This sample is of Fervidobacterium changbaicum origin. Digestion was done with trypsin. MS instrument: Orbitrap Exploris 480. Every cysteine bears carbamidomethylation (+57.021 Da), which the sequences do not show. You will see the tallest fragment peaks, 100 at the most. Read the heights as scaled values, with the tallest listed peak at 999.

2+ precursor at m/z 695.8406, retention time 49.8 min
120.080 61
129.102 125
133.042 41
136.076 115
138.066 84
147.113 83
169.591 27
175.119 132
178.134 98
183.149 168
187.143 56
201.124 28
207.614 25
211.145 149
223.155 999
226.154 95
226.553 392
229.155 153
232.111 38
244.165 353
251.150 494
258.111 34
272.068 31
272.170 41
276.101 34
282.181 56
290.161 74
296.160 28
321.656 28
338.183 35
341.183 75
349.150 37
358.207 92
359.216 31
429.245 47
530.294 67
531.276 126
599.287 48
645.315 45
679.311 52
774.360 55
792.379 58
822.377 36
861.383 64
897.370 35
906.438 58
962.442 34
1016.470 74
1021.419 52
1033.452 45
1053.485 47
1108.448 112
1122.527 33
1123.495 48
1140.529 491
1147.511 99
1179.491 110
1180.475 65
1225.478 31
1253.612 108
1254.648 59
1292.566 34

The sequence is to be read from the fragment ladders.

At charge 2+, a precursor m/z of 695.8406 gives a neutral mass of 1389.667 Da.

y ions: C-terminus first, starting mass water plus a proton (19.018):
y1 147.113: +128.095 = K
y2 244.165: +97.052 = P
y3 358.207: +114.042 = N
y4 429.245: +71.038 = A
y5 530.294: +101.049 = T
y6 645.315: +115.021 = D
y7 792.379: +147.064 = F
y8 906.438: +114.059 = N
y10 1140.529: +234.091 = a gap that could be A + Y, or F + S
y11 1253.612: +113.083 = L/I
From the last y ion to the whole peptide (MH+): 137.06 = H

Here is the b series, read from the N-terminus and starting from a proton (1.007):
b2 251.150: +250.143 = a gap that could be H + L/I
b3 338.183: +87.033 = S
b5 599.287: +261.104 = a gap that could be F + N
b7 861.383: +262.096 = a gap that could be D + F, or M + M
b8 962.442: +101.059 = T
b10 1147.511: +185.069 = a gap that could be A + N, or G + Q
Delta mass, final b ion to full peptide (MH+ minus water): 225.15 = a gap that could be K + P

From b 338.183, y 906.438 and the neutral mass: 147.06 = F

Spectrum assigned to HISFNFDTANPK (calc. 1389.668 Da). The masses do not tell L from I, so that choice is not read from the ladders.

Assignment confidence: 99%
Annotation:
ion	m/z
a2	223.16
b2	251.15
y10	1140.53
y2	244.17
y1-H2O	129.10
y11	1253.61
b10	1147.51
y2-H2O	226.15
y3	358.21
y1	147.11
y3-NH3	341.18
y5	530.29
b7	861.38
imm F	120.08
y7	792.38
y8	906.44
y10-NH3	1123.50
b5	599.29
y4	429.25
y9	1053.49
y6	645.32
SFN internal	349.15
b3	338.18
b8	962.44
y10-H2O	1122.53
IS internal	201.12